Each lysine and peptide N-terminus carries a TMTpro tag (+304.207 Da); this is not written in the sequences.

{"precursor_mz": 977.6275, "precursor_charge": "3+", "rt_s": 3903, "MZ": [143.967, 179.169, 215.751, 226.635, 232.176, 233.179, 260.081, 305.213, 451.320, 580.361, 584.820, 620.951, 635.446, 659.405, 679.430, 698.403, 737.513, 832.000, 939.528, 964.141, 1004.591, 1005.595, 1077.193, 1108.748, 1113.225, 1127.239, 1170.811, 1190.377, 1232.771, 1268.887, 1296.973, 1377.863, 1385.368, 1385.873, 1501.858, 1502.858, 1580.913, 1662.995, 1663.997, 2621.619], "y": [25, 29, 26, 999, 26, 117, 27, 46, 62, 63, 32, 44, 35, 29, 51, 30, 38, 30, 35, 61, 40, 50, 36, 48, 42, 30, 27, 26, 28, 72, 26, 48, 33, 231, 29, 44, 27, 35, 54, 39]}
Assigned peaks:
  305.213 intact tag
  451.320 y1+
  580.361 y2+
  679.430 y3+
  737.513 b1+
  832.000 y9++
  964.141 b6++
  1004.591 y6+
  1005.595 y6+ isotope
  1077.193 b8++
  1268.887 b3+
  1662.995 y9+
  1663.997 y9+ isotope
Proposed peptides:
1) KKVPEKPEVVEK [99%]
Modified residues: only the fixed ones; Error: -1.4 ppm; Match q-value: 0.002; Observed mass: 2929.861 Da; Residues whose order the peaks leave open: K2-V3, P4-K6, P7-E8

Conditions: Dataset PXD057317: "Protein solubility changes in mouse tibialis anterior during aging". This sample is of Mus musculus origin. The digestion used trypsin. Instrument: Orbitrap Exploris 480 (fragmentation by HCD).